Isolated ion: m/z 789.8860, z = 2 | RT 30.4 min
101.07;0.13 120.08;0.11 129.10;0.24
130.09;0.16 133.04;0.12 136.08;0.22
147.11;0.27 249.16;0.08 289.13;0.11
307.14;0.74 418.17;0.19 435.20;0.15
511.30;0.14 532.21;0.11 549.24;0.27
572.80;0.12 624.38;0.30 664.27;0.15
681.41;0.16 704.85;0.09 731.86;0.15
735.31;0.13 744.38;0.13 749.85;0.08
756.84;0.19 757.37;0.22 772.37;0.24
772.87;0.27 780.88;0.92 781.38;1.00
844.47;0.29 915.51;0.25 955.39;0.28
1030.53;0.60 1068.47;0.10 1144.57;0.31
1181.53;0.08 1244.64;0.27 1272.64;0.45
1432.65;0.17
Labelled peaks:
101.07 → imm Q
129.10 → y1-H2O+
130.09 → y1-NH3+
133.04 → imm C(cam)
136.08 → imm Y
147.11 → y1+
289.13 → y2-H2O+
307.14 → y2+
418.17 → y3-NH3+
435.20 → y3+
511.30 → b4+
532.21 → y4-NH3+
549.24 → y4+
572.80 → b10++
624.38 → b5+
664.27 → y5+
681.41 → b6+
704.85 → y12++
735.31 → y6+
780.88 → precursor-H2O++
781.38 → precursor-NH3++
844.47 → b7+
915.51 → b8+
955.39 → y8+
1030.53 → b9+
1068.47 → y9+
1144.57 → b10+
1244.64 → a11+
1272.64 → b11+
1432.65 → b12+
Best hit: [Acetyl]-QRALLGYADNQC[Carbamidomethyl]K (confidence 99%)
PTMs: acetylation on the N-terminus and carbamidomethylation on C12
Theoretical neutral mass: 1577.7620 Da
Matched intensity: 84%
Source protein: Glyoxalase domain-containing protein 4 (GLOD4, Q9HC38)
Position in protein: 186-198
Organism: Homo sapiens
Measured neutral mass: 1577.757 Da
Stretches of unproven order: R2-L4

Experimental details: The sample was prepared from Homo sapiens. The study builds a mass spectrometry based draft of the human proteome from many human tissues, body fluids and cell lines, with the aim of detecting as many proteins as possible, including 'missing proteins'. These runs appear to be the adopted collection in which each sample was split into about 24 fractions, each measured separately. The proteins had been digested by trypsin. The technique used to fragment the peptides was HCD.